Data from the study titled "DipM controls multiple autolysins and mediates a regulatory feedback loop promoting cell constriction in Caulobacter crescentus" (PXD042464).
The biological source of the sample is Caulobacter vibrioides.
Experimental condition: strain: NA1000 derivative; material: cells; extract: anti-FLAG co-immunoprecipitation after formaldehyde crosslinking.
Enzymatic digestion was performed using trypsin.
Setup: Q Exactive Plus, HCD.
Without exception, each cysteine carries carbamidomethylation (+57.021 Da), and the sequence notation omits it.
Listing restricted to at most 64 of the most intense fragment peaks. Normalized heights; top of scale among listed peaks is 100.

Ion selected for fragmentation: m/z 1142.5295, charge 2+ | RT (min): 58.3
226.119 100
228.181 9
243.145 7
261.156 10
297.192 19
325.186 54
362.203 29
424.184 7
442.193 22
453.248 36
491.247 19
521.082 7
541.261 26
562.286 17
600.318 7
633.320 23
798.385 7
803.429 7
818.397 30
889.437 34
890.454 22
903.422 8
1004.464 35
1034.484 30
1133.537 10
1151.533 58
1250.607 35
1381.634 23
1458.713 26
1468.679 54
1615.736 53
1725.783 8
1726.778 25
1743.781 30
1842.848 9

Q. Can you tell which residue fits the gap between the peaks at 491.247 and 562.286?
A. Here the gap is 71.039, a match for alanine (A) with its residue mass of 71.037.

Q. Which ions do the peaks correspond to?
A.
| m/z | ion |
|---|---|
| 261.16 | y3 +GGK |
| 362.20 | y4 +T |
| 491.25 | y5 +E |
| 562.29 | y6 +A |
| 633.32 | y7 +A |
| 818.40 | y9 +GQ |
| 889.44 | y10 +A |
| 1004.46 | y11 +D |
| 1151.53 | y12 +F |
| 1250.61 | y13 +V |
| 1381.63 | y14 +M |
| 1468.68 | y15 +S |
| 1615.74 | y16 +F |
| 1743.78 | y17 +Q |
| 1842.85 | y18 +V |
| 1034.48 | y20²⁺ +PQ |
| 442.19 | b4 |
| 541.26 | b5 +V |
| 903.42 | b8 +QFS |
| 1133.54 | b10 +MV |
| 243.15 | y3-H2O |
| 1725.78 | y17-H2O |
| 1726.78 | y17-NH3 |
| 424.18 | b4-H2O |
| 798.39 | b7-H2O |
| 226.12 | int. PQ |
| 325.19 | int. PQV |
| 453.25 | int. PQVQ |
| 600.32 | int. PQVQF |

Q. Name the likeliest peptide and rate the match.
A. DTPQVQFSMVFDAGQAAETGGK [0.99]